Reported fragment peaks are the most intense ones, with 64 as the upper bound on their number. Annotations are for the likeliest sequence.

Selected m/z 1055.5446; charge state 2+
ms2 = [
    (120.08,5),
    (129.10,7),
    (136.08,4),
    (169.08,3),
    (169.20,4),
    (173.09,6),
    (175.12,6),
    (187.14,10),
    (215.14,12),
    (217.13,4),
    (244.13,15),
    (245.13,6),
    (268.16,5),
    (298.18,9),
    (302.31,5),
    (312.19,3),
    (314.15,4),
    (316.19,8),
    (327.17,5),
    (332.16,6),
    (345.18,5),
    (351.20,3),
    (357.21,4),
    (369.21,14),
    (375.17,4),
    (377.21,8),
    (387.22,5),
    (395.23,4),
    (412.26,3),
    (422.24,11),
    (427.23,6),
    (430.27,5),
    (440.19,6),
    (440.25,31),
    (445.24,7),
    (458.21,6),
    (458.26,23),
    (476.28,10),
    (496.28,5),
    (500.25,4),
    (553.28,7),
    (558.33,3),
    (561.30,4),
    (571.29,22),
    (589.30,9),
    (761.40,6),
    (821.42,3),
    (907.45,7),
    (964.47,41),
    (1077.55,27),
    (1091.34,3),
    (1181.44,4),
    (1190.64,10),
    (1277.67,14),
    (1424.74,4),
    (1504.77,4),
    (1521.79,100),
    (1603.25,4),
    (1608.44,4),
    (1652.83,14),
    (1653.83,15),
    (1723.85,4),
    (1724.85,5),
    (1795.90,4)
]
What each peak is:
175.12  y1
377.21  y3
476.28  y4
907.45  y8
964.47  y9
1077.55  y10
1190.64  y11
1277.67  y12
1424.74  y13
1521.79  y14
761.40  y14^2
1652.83  y15
1723.85  y16
215.14  b2
316.19  b3
387.22  b4
458.26  b5
589.30  b6
1504.77  y14-NH3
298.18  b3-H2O
369.21  b4-H2O
440.25  b5-H2O
571.29  b6-H2O
187.14  a2
430.27  a5
561.30  a6
173.09  int(TA)
217.13  int(PF-CO)
244.13  int(TAA)
245.13  int(PF)
314.15  int(PFS-H2O)
332.16  int(PFS)
357.21  int(LTAA)
375.17  int(TAAM)
445.24  int(PFSI)
558.33  int(PFSII)
120.08  immonium F
1653.83  y15 13C
1724.85  y16 13C
Top hit: TLTAAMPFSIIGSTQDVTTR
Chance of being right: 99%
Mods: none
Precursor mass error: -1.4 ppm
Bonds covered: 14 of 19
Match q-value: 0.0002
Species: Phaffia rhodozyma
Measured neutral mass: 2109.075 Da
Order not shown by the fragments: T1-L2, S13-D16

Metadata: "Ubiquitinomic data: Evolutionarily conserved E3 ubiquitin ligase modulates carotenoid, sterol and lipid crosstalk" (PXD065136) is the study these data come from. The biological source of the sample is Phaffia rhodozyma. Sample details: strain: CBS 6938; genotype: wild type; material: cells; time: 12 h culture; extract: K-ε-GG ubiquitin remnant peptide enrichment. The protease here was trypsin. Instrument = Q Exactive HF-X; fragmentation = HCD.